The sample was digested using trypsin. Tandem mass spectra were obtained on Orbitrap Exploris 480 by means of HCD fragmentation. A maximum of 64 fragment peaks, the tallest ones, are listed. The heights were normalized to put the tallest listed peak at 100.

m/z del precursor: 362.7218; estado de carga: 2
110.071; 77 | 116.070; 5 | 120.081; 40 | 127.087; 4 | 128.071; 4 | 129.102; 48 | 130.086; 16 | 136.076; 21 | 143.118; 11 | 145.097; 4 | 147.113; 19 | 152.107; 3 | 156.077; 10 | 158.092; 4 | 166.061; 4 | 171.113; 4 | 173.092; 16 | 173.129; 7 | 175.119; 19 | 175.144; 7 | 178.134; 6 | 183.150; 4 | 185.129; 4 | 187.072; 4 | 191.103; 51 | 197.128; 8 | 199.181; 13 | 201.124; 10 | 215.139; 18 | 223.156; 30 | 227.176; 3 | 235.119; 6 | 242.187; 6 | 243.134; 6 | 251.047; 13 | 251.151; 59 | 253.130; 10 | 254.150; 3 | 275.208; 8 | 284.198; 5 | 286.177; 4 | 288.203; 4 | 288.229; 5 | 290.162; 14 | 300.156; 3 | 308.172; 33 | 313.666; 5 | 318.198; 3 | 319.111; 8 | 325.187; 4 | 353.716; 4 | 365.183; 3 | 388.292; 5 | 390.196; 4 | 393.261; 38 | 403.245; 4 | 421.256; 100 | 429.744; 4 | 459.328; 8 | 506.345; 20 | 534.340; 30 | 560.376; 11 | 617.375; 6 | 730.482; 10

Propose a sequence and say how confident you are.
HLGLITA, probability 0.95

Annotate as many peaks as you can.
- b4, 421.26
- H immonium, 110.07
- b2, 251.15
- y2, 191.10
- a4, 393.26
- b3, 308.17
- b5, 534.34
- a2, 223.16
- a5, 506.35
- int IT, 215.14
- y2-H2O, 173.09
- b3-H2O, 290.16
- int LI-CO, 199.18
- int LG-CO, 143.12
- int IT-H2O, 197.13
- b6-H2O, 617.38
- int LGL, 284.20
- int LG, 171.11
- y3-H2O, 286.18
- precursor-H2O++, 353.72
- b4-H2O, 403.25
- int LI, 227.18
- b6++, 318.20

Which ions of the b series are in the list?
b2, b3, b4, b5 and b6.

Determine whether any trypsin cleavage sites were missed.
Zero.

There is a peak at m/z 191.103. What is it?
m/z 191.103: y2, the last 2 residues (TA), charge 1+.